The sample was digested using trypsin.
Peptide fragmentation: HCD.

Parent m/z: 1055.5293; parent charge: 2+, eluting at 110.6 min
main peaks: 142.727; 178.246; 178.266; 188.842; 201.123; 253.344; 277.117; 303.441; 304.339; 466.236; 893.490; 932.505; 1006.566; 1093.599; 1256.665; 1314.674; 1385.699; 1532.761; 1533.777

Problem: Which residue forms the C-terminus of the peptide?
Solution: Arginine [R].

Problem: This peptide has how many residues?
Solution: 17 residues in total.

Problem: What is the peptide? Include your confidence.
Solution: TVTEFFEYSINSILYQR (confidence 99%)

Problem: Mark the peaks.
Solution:
- b2, 201.123
- int. EF, 277.117
- y3, 466.236
- y7, 893.490
- y8, 1006.566
- y9, 1093.599
- y10, 1256.665
- y11, 1385.699
- y12, 1532.761

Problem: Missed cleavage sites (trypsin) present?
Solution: None.

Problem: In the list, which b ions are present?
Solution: b2.

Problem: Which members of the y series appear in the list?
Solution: y3, y7, y8, y9, y10, y11 and y12.

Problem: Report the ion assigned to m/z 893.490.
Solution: m/z 893.490: y7, the last 7 residues (NSILYQR), charge 1+.